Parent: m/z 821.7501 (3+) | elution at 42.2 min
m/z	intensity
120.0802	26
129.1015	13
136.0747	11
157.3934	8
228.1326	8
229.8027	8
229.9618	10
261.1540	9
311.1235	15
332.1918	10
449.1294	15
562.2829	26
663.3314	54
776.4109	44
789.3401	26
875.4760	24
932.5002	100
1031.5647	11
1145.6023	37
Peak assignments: 261.1540 (y2), 332.1918 (y3), 562.2829 (y5), 663.3314 (y6), 776.4109 (y7), 875.4760 (y8), 932.5002 (y9), 1031.5647 (y10), 1145.6023 (y11), 449.1294 (b4), 789.3401 (b8), 129.1015 (y1-H2O), 228.1326 (int(LN))
Peptide: MSDDIAGVVETSLNVGVITTEANK - highly likely, 90%
PTMs: none
Calculated monoisotopic mass: 2462.2210 Da
Backbone bonds with an ion: 11 of 23
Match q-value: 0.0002
Source protein: Cytosol non-specific dipeptidase (VC_2279, Q9KPT3)
Observed mass: 2462.228 Da
Order not fixed by the main ion series: M1-D4, I5-V8, V9-L13, T20-E21, N23-K24

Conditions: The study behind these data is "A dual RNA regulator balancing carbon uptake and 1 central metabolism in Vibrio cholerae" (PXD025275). Species: Vibrio cholerae O1 biovar El Tor str. N16961. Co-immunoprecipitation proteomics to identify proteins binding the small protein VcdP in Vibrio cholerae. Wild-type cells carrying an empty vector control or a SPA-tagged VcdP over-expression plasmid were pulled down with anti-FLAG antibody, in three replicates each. Recorded for this sample: material: cell lysate immunoprecipitate; genotype: wild type with SPA-tagged vcdP over-expression plasmid; treatment: anti-FLAG pull-down; medium: LB; time: mid-log phase. Enzymatic digestion was performed using trypsin. Fragmentation by HCD; spectra measured on Q Exactive Plus.